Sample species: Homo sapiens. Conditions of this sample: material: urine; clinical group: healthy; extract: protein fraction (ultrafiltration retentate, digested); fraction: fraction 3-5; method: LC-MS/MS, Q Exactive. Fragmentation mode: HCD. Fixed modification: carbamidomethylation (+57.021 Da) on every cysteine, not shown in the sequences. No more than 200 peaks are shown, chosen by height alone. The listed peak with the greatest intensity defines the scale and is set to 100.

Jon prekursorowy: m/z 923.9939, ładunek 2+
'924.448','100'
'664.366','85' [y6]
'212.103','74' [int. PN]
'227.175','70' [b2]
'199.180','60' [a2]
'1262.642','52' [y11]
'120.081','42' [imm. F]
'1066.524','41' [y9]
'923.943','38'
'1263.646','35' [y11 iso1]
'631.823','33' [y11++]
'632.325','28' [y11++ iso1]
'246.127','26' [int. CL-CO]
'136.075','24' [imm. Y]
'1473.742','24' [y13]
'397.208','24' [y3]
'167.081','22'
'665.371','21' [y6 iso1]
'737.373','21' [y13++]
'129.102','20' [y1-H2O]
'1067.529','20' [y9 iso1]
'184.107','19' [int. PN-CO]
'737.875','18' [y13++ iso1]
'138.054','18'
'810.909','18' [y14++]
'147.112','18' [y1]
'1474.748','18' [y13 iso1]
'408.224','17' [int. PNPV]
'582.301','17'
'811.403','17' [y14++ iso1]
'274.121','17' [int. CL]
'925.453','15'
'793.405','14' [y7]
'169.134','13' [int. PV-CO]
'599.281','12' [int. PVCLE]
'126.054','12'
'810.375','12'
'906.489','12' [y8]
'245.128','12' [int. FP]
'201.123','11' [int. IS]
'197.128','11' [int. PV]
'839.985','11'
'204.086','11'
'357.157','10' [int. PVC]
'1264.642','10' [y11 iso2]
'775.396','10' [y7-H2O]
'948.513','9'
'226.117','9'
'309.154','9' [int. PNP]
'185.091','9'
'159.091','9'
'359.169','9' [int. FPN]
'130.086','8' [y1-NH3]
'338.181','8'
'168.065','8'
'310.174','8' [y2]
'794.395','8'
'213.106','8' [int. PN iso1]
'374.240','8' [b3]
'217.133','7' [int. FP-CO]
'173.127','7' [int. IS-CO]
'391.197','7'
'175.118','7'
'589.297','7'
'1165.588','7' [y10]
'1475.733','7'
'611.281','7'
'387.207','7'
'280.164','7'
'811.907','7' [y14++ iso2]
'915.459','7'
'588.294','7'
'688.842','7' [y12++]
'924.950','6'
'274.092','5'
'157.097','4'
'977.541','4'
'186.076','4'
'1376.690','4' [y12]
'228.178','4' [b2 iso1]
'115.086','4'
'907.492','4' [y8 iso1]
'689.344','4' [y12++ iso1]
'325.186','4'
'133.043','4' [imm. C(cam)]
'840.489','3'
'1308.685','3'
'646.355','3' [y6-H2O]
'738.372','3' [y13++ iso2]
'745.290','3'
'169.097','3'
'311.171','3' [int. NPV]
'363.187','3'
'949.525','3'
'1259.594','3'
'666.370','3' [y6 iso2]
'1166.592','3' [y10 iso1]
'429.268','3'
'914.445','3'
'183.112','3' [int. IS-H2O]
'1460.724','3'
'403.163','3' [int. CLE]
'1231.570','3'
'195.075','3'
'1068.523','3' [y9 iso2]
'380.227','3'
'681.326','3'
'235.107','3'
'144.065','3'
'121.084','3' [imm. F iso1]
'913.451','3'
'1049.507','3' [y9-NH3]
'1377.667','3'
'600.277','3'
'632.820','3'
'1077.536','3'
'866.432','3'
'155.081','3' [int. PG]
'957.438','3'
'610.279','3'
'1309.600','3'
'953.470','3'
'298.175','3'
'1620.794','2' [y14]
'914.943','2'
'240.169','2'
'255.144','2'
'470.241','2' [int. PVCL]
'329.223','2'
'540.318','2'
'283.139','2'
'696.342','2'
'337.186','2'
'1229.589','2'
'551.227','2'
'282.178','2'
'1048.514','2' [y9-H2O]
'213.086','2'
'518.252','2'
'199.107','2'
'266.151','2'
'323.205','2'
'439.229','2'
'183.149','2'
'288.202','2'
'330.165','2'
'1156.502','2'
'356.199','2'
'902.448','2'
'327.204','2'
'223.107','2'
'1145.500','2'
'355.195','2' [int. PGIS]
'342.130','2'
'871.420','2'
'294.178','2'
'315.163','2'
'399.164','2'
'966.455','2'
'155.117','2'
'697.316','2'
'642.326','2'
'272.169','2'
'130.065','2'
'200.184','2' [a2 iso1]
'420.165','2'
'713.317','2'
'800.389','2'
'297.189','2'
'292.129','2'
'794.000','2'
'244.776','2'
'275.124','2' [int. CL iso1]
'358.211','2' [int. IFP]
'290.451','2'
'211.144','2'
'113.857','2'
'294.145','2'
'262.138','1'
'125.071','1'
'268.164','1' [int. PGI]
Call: LIFPNPVCLEPGISYK
Assignment confidence: confident
Also possible: -
Modifications: only the fixed ones | Elemental formula: C87H135N19O23S | Backbone bonds with an ion: 12 of 15 | Protein: Laminin subunit beta-2 (LAMB2, P55268) | Position in protein: 675-690 | Neutral mass: 1845.973 Da | Order not fixed by the main ion series: P11-I13